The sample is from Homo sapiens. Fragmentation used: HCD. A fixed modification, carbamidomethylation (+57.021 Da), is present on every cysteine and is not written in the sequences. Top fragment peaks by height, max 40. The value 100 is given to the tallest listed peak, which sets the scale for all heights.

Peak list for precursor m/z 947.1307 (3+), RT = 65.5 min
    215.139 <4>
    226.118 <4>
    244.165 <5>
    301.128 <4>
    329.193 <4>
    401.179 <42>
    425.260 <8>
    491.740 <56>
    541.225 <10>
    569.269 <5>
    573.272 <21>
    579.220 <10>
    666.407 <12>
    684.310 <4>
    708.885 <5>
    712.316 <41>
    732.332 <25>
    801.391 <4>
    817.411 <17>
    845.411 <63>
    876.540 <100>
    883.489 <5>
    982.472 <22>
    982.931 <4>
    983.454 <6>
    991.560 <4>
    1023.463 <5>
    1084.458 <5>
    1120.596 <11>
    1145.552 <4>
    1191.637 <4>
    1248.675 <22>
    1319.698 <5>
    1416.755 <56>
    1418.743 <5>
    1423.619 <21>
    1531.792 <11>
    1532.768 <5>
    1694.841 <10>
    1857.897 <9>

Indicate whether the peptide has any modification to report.
The answer is no.

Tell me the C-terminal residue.
The residue is arginine (R).

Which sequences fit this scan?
{"REDPAYLHYYDPAGAEDPLGAIHLR": 0.99}

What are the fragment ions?
876.540  y8
845.411  b7
491.740  b8^2
1416.755  y14
401.179  b3
712.316  b11^2
732.332  b6
982.472  b8
1248.675  y12
1423.619  b11
573.272  b9^2
666.407  y6
1531.792  y15
1120.596  y10
579.220  internal HYYD
541.225  internal PAGAED
1694.841  y16
1857.897  y17
425.260  y3
708.885  y14^2
1319.698  y13
569.269  b5
226.118  internal PAG
991.560  y9
301.128  internal HY
1191.637  y11
1145.552  b9